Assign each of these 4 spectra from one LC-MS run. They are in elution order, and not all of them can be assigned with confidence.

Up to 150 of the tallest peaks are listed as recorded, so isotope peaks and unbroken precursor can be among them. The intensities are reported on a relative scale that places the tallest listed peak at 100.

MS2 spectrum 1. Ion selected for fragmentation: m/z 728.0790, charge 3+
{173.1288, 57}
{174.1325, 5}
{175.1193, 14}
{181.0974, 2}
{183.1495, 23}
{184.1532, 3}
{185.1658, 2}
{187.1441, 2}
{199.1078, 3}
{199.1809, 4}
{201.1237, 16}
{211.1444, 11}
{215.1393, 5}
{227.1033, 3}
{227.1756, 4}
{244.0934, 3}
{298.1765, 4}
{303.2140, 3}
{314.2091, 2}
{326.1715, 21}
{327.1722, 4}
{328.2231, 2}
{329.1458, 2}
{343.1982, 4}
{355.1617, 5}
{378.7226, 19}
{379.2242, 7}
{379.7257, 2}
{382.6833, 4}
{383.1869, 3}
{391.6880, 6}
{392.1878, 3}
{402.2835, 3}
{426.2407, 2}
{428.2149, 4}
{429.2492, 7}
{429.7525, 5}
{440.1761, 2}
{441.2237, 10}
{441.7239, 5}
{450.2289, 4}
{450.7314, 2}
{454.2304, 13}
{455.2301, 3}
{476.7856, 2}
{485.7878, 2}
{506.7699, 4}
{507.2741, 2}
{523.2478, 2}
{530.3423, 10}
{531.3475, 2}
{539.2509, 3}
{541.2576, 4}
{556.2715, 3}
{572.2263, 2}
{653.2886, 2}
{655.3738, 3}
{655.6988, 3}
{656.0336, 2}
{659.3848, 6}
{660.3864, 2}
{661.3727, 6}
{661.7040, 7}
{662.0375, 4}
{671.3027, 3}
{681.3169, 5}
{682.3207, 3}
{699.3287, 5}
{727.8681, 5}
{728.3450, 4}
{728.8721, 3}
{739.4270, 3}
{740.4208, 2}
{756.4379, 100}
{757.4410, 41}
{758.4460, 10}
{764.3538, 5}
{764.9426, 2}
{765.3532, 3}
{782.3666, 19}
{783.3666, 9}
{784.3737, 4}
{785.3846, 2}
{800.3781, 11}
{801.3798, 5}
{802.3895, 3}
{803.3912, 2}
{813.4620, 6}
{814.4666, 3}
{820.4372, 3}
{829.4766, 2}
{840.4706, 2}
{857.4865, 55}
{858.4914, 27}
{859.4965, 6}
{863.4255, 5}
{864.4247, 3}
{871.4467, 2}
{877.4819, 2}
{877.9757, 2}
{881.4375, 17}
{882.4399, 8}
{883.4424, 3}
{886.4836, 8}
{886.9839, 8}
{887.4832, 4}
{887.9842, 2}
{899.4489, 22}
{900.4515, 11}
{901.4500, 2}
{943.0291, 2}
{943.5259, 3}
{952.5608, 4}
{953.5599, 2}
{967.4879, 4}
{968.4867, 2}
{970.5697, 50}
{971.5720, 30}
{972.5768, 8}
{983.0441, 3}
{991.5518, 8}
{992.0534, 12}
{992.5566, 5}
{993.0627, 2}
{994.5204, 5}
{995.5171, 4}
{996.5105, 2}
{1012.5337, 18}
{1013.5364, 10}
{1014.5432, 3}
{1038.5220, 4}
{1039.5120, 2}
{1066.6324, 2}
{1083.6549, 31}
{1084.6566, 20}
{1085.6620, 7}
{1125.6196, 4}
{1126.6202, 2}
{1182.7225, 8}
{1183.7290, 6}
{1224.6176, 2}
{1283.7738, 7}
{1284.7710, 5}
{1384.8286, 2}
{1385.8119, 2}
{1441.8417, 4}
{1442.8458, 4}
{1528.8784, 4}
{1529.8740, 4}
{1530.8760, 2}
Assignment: no peptide assigned

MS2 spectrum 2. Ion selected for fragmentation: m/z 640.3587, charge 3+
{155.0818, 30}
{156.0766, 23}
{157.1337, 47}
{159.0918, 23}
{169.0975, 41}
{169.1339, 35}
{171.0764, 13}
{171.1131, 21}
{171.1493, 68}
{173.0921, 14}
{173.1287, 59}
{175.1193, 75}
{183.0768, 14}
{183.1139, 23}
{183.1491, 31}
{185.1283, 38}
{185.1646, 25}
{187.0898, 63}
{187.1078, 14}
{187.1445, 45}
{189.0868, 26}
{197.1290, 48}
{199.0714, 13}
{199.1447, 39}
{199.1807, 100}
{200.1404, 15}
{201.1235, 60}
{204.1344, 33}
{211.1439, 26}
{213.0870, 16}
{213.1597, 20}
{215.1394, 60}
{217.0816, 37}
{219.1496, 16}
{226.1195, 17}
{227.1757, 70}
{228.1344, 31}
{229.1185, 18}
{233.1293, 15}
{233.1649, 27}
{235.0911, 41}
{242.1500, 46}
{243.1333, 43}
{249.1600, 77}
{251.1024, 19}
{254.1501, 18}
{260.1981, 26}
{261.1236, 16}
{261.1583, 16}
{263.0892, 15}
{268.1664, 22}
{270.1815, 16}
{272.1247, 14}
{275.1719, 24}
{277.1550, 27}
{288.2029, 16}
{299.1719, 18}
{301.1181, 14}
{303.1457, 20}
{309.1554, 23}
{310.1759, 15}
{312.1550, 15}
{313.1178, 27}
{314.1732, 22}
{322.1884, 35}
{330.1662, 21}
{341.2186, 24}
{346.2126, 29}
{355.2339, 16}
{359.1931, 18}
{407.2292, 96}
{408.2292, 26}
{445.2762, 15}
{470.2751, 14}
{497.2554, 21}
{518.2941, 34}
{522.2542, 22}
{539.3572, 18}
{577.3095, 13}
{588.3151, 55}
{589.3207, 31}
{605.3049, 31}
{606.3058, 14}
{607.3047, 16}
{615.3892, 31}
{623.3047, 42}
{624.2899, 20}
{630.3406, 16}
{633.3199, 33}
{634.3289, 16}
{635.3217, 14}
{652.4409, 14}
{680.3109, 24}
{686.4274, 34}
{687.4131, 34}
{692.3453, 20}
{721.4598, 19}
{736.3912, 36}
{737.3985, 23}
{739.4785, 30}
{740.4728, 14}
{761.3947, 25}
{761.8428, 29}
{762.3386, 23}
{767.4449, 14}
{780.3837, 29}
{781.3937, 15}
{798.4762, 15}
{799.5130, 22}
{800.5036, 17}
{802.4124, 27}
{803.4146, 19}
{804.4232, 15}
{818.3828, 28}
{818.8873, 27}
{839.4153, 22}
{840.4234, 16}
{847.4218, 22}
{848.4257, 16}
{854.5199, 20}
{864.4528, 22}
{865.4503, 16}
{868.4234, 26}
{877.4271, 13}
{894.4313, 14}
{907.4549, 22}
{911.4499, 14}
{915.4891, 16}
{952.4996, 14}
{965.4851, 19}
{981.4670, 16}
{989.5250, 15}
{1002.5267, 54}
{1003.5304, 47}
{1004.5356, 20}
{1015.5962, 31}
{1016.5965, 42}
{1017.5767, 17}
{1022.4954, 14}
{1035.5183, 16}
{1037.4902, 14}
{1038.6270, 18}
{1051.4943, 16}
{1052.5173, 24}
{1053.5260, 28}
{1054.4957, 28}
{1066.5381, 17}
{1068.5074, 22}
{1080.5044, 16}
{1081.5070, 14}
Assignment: LLLQVQATSTQITDPYK - almost certain, 99%
Fragment ions:
199.1807 a(2)
407.2292 y(3)
227.1757 b(2)
623.3047 y(5)
736.3912 y(6)
605.3049 y(5)-H2O
1053.5260 y(9) isotope
408.2292 y(3) isotope
1052.5173 y(9)
737.3985 y(6) isotope
522.2542 y(4)
847.4218 y(7)-NH3
864.4528 y(7)
303.1457 y(5)-H2O²⁺
965.4851 y(8)
1035.5183 y(9)-NH3
865.4503 y(7) isotope
848.4257 y(7)-NH3 isotope
312.1550 y(5)²⁺
310.1759 y(2)
606.3058 y(5)-H2O isotope

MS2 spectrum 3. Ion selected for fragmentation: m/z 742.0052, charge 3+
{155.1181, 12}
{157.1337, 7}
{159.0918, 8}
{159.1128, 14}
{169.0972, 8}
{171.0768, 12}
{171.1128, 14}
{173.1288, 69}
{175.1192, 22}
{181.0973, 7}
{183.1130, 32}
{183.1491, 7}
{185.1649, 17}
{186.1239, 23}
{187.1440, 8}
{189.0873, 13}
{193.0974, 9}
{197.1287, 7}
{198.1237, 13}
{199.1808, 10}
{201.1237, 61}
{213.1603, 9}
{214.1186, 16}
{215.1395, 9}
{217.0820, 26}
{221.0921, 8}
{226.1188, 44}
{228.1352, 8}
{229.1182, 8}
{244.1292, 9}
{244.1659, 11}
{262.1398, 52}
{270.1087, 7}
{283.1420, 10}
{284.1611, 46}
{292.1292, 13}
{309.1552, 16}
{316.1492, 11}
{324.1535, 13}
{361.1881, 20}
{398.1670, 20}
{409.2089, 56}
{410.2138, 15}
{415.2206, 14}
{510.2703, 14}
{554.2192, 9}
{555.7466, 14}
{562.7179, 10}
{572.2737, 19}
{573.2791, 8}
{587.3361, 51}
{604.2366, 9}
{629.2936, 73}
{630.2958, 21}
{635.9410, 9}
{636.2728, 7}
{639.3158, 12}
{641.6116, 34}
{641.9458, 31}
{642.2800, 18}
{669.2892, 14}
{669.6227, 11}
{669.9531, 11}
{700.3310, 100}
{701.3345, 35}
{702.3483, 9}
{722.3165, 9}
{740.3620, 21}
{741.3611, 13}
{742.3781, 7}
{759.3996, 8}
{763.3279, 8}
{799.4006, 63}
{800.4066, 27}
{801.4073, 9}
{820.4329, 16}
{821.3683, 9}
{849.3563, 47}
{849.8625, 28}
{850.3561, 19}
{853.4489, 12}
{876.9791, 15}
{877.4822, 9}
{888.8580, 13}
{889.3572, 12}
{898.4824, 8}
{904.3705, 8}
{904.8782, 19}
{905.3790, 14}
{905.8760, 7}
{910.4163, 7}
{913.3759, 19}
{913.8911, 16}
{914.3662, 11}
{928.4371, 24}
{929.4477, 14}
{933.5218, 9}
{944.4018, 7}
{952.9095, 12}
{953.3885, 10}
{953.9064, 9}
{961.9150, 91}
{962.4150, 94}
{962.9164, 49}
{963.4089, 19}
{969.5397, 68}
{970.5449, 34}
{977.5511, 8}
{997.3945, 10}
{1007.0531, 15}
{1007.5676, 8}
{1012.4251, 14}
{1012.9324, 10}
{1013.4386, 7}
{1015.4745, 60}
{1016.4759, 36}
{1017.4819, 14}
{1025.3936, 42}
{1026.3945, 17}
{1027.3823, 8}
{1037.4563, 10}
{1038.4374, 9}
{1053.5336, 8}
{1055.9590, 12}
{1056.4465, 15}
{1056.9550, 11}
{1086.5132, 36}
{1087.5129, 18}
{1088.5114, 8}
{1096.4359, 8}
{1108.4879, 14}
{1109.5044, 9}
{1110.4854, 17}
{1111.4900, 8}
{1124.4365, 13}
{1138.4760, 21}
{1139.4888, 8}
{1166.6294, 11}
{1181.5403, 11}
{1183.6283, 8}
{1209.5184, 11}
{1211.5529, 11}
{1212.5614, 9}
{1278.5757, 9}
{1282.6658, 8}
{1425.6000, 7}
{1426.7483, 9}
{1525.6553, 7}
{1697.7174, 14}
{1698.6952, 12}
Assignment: no peptide assigned

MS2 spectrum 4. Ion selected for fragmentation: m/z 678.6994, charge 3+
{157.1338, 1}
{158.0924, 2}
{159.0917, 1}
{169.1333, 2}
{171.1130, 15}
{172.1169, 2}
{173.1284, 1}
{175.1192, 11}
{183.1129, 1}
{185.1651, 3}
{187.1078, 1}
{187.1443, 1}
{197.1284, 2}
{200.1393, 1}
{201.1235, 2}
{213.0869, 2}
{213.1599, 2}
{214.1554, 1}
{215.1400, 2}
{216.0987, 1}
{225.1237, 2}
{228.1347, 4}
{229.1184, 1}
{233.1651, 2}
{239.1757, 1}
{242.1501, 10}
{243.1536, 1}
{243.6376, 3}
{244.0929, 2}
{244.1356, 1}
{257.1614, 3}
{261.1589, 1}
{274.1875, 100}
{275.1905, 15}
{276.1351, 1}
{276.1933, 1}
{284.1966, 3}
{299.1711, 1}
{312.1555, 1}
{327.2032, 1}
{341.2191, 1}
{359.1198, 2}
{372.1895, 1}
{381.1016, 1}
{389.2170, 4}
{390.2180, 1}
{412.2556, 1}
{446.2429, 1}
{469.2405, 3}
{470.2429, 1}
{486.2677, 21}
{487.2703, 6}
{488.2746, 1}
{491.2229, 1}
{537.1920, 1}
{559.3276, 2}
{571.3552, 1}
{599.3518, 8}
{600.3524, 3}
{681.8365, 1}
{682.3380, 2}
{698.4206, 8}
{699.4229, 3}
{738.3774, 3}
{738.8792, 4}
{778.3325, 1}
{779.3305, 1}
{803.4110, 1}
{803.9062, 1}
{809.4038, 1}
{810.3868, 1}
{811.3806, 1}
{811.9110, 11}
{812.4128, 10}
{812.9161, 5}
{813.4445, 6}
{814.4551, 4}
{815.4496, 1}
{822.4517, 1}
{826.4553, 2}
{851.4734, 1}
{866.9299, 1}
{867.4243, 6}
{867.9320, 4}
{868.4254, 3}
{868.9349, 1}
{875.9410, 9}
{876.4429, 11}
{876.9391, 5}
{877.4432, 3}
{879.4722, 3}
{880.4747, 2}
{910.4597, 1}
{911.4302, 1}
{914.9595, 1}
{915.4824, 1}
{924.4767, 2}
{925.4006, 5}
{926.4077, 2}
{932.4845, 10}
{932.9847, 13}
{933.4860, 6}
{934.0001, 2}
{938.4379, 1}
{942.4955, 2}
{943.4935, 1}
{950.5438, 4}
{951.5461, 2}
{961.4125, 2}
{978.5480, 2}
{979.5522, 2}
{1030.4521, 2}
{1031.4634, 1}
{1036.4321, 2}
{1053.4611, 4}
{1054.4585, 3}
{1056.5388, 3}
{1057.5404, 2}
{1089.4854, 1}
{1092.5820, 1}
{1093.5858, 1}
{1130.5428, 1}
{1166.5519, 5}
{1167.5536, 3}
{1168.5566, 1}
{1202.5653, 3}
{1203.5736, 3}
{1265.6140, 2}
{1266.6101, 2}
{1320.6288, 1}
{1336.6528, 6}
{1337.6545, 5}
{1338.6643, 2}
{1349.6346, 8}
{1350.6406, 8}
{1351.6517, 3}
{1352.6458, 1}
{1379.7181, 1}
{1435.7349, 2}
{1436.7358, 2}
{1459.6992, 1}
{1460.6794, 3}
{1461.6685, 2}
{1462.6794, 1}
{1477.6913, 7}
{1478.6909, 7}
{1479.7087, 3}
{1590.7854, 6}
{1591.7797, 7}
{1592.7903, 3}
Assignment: no reliable match

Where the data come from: Proteolysis: trypsin. MS/MS acquired on Q Exactive.